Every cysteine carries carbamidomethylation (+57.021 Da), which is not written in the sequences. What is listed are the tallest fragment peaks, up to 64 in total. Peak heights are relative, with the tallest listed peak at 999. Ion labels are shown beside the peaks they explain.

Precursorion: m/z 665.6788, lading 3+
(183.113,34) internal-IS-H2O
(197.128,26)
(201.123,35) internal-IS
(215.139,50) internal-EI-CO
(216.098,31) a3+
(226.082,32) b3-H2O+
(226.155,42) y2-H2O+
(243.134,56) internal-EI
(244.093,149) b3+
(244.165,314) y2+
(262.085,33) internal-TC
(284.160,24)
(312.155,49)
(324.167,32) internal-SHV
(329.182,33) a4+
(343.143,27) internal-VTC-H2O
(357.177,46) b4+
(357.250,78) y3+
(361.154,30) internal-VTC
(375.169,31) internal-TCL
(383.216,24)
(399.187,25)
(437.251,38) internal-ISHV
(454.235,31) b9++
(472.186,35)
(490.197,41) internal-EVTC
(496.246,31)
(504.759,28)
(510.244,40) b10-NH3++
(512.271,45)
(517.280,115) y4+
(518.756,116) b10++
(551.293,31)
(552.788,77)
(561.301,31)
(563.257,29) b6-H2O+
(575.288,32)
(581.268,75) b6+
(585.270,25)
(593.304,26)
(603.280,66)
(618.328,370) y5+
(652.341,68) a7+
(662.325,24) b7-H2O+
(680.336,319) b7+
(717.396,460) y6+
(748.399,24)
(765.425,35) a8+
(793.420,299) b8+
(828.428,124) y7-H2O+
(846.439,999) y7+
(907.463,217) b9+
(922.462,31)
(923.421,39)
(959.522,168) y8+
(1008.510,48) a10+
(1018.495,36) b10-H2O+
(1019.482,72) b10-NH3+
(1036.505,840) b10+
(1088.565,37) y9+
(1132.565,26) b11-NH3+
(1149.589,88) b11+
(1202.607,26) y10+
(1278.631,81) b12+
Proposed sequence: GGEISHVLNEIEVTCLPK
Confidence: 0.99
Matched intensity: 90%; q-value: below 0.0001; Precursor neutral mass: 1994.015 Da; Residues the ladder does not order: G1-E3, S5-H6, P17-K18

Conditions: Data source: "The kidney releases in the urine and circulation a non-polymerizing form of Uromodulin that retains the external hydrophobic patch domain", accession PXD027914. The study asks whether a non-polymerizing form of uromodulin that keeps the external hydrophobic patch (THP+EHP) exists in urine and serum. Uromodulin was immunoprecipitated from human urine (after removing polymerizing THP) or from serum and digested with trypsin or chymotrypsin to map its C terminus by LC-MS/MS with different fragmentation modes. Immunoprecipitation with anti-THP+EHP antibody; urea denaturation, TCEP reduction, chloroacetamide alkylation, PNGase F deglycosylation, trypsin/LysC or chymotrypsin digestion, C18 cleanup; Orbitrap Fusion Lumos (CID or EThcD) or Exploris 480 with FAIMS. Sample details: organism: Homo sapiens; method: Orbitrap Fusion Lumos, trypsin digest, EThcD. Enzymatic digestion was performed using trypsin. Peptide fragmentation: HCD.